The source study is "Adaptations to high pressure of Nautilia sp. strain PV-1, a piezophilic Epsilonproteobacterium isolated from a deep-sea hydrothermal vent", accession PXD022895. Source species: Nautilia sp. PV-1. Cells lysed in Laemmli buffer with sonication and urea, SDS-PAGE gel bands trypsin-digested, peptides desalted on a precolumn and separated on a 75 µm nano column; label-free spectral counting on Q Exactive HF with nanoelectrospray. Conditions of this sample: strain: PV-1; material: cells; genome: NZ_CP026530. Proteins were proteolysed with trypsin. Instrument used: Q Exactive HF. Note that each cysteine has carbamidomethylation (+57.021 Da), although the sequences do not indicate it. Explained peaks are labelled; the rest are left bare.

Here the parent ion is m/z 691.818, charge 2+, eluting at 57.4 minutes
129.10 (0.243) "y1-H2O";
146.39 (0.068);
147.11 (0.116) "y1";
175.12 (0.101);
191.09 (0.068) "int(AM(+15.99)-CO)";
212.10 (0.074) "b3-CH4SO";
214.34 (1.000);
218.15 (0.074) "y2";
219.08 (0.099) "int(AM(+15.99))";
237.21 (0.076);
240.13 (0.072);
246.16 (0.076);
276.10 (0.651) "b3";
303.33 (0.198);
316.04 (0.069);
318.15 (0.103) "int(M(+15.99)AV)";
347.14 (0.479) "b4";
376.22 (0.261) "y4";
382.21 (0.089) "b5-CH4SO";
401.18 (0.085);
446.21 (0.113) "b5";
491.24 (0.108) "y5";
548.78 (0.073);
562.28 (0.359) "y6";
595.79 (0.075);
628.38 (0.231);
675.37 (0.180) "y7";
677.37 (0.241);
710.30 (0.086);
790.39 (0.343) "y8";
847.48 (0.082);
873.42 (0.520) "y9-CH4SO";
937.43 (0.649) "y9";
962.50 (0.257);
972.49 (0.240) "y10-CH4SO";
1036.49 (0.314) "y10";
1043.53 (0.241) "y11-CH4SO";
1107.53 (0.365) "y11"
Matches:
  GAM(+15.99)AVM(+15.99)DIADSAAK (0.99)
Modified residues: oxidation on M3 and oxidation on M6 | Chemical formula: C55H95N15O22S2 | Monoisotopic mass: 1381.6218 Da | Intensity explained: 67% | Backbone bonds with an ion: 10 of 13 | Precursor neutral mass: 1381.621 Da | Residues whose order the peaks leave open: G1-M3, S11-A12